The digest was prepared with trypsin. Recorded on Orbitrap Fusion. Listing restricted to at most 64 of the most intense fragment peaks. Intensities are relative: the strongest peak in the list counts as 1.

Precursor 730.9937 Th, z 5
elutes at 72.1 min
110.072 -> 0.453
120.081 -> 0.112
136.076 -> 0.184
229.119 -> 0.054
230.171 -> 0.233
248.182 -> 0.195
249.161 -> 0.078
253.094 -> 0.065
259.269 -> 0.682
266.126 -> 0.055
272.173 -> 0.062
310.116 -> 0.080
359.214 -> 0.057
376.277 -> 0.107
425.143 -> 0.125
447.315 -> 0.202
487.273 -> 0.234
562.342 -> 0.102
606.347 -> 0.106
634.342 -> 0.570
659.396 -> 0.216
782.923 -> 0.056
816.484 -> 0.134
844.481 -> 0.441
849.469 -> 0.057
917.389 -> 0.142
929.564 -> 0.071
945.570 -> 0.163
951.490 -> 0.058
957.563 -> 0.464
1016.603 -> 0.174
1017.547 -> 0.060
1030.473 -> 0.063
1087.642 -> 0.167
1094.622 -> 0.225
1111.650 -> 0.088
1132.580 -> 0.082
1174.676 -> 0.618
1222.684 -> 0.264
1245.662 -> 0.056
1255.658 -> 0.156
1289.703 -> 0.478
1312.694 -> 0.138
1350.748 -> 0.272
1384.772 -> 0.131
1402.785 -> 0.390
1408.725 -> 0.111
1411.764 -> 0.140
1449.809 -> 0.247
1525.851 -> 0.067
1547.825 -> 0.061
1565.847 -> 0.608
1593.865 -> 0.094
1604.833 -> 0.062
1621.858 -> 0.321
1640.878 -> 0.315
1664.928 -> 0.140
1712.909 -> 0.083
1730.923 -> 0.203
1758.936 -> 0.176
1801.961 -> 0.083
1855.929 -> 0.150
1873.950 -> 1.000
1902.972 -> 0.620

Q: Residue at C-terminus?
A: Arginine, symbol R.

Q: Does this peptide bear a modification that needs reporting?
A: Yes, the peptide bears a TMT 6/10/11-plex tag on the N-terminus, deamidation on N11 and a TMT 6/10/11-plex tag on K26.

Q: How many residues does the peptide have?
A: Number of residues: 28.

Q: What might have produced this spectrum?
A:
- (+229.16)-EQFPILHQQVN(+0.98)GHDLVYLDSAATSQK(+229.16)PR [probable]

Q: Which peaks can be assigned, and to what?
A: 272.173: y2, 945.570: y6, 1016.603: y7, 1087.642: y8, 1174.676: y9, 1289.703: y10, 1402.785: y11, 1565.847: y12, 1664.928: y13, 359.214: b1, 487.273: b2, 634.342: b3, 844.481: b5, 957.563: b6, 1094.622: b7, 1222.684: b8, 1350.748: b9, 1449.809: b10, 782.923: b11++, 1621.858: b12, 1873.950: b14, 1384.772: y11-H2O, 1604.833: b12-NH3, 1855.929: b14-H2O, 606.347: a3, 816.484: a5, 929.564: a6, 1593.865: a12, 229.119: int. DL, 253.094: int. HD, 266.126: int. HQ, 310.116: int. N(+0.98)GH, 425.143: int. N(+0.98)GHD, 110.072: immonium H, 120.081: immonium F, 136.076: immonium Y, 230.171: intact tag

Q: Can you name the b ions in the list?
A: b1, b2, b3, b5, b6, b7, b8, b9, b10, b11, b12 and b14.

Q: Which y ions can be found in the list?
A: y2, y6, y7, y8, y9, y10, y11, y12 and y13.

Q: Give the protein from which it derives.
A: Cysteine desulfurase SufS (sufS, O32164), residues 8 to 35.